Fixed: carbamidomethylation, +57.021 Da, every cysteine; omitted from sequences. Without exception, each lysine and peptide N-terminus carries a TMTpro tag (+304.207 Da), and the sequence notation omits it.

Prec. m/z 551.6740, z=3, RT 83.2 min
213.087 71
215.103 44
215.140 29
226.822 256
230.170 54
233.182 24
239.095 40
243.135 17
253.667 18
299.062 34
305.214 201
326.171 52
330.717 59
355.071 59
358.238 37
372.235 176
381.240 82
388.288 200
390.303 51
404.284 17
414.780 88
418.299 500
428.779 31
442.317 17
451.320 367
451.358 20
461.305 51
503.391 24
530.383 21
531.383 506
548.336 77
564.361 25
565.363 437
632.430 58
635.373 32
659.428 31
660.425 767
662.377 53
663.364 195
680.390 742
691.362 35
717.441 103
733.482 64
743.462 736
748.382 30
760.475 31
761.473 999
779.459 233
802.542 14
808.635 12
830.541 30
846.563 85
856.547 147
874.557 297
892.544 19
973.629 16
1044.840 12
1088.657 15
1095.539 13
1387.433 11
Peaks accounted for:
451.320,y1 +K
565.363,y2 +N
680.390,y3 +D
779.459,y4 +V
892.544,y5 +L
418.299,b1 +L
531.383,b2 +I
660.425,b3 +E
761.473,b4 +T
874.557,b5 +L
973.629,b6 +V
1088.657,b7 +D
548.336,y2-NH3
662.377,y3-H2O
663.364,y3-NH3
743.462,b4-H2O
856.547,b5-H2O
390.303,a1
503.391,a2
632.430,a3
733.482,a4
846.563,a5
215.103,int VD
215.140,int TL
243.135,int IE
305.214,intact tag
Call: LIETLVDNK
Assignment confidence: 99%
Close rivals: nothing close
Formula: C62[13C]14H131N13[15N]4O22
Error: -0.2 ppm
Intensity explained: 79%
Backbone bonds with an ion: 8 of 8
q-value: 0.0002
Protein: DNA ligase (ligA, Q6MRL9)
Protein positions: 478-486
Taxon: Bdellovibrio bacteriovorus
Neutral mass: 1652.000 Da

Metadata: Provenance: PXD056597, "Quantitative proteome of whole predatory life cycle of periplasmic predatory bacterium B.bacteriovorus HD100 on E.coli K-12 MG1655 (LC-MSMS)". Taxonomy: Bdellovibrio bacteriovorus HD100. Conditions of this sample: strain: HD100 and K-12 MG1655; material: cell pellet; genotype: wild type; medium: Ca/HEPES buffer. Cleavage enzyme: trypsin. Instrument | Orbitrap Fusion Lumos.